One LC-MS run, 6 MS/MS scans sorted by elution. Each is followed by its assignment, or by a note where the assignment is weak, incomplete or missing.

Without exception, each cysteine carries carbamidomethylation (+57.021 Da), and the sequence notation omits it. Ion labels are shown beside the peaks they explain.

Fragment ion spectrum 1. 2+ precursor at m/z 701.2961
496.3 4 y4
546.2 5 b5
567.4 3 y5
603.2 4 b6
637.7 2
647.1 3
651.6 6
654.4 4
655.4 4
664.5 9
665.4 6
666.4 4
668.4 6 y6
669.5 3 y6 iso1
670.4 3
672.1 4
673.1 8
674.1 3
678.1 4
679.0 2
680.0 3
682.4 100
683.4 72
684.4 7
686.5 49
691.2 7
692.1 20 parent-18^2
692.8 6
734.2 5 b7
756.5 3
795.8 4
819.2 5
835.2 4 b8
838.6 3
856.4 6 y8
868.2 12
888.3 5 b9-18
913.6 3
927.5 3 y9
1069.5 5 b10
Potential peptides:
* (+27.99)-CASQAGMTAYGTR - strong, 85%
* CAS(+27.99)QAGMTAYGTR - very weak, 5%
The doubt is over which residue is modified.
Molecular formula: C55H88N18O21S2; Calculated monoisotopic mass: 1400.5813 Da; Precursor mass error: -2.6 ppm; Bond coverage: 7 of 12; From protein: Calponin-3 (CNN3, Q15417); Order not shown by the fragments: C1-Q4, G11-R13

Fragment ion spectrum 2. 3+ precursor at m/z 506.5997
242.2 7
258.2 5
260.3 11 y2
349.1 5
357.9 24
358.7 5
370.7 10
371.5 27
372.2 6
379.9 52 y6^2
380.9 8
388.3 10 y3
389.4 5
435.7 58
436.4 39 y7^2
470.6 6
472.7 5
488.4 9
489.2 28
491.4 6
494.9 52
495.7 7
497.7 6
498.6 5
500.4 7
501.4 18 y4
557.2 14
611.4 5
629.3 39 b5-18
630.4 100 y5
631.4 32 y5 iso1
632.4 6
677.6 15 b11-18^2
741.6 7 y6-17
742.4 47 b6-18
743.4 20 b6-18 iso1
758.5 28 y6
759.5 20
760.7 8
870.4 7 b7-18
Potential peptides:
* EEKMELQEIQLK - weak, 50%
* EEKMEIQEIQLK - weak, 50%
These differ only by I and L, which have the same mass.

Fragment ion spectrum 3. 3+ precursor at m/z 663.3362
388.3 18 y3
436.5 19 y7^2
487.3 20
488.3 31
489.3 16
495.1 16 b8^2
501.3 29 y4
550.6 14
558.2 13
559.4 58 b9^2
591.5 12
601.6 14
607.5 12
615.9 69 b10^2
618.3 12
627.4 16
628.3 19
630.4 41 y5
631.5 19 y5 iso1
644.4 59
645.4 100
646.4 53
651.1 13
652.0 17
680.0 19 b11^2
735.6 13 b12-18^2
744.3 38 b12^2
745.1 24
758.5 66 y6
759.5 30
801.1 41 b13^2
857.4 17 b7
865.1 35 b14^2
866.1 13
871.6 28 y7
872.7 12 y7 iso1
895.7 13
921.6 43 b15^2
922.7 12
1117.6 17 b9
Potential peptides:
* (+27.99)-AQKDEEKMEIQEIQLK - moderate, 80%
* AQKDEEK(+27.99)MEIQEIQLK - very weak, 10%
The doubt is over which residue is modified.
From protein: Tropomyosin alpha-1 chain (TPM1, P09493)

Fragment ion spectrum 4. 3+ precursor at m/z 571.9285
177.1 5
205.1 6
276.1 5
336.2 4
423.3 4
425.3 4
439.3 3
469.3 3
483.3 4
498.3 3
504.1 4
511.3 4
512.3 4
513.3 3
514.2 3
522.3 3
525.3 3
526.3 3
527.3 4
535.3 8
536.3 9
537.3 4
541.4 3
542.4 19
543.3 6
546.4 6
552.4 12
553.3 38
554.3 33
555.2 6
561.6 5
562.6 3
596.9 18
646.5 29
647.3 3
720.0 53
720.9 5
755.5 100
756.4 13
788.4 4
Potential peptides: no confident match

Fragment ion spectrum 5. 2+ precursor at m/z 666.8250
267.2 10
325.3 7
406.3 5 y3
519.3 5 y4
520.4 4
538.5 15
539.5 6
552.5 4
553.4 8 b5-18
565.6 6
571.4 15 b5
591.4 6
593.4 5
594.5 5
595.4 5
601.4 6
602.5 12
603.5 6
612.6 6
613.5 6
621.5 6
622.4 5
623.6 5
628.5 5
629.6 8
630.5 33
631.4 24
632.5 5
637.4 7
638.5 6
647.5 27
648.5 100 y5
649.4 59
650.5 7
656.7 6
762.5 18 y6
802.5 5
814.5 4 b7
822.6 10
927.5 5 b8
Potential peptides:
* LDQTLNELNCI - moderate, 70%

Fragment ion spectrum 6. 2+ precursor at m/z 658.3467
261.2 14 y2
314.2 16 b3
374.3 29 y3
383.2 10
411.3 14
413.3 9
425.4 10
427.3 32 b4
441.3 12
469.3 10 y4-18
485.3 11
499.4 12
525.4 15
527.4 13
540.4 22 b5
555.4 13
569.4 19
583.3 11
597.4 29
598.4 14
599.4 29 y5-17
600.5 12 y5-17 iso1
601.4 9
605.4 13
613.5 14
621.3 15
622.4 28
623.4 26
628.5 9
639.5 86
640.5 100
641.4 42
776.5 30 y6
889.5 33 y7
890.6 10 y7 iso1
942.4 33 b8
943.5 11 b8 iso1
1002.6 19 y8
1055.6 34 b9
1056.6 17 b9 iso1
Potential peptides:
* (+27.99)-DGIILCELINK - strong, 85%
Molecular formula: C57H98N14O19S; Calculated monoisotopic mass: 1314.6853 Da; Precursor mass error: -4.9 ppm; Bond coverage: 5 of 10; From protein: Calponin-3 (CNN3, Q15417); Order not shown by the fragments: D1-I3, C6-L8, N10-K11

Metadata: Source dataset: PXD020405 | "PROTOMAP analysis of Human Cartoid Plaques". Sample from Homo sapiens. Sample conditions: material: carotid atherosclerotic plaque tissue; clinical group: carotid atherosclerosis; method: SDS-PAGE in-gel tryptic digest, label-free LC-MS/MS; fraction: gel band 14. Proteins were proteolysed with trypsin. The method of fragmentation was CID. Fragment m/z values are accurate only to about 0.5.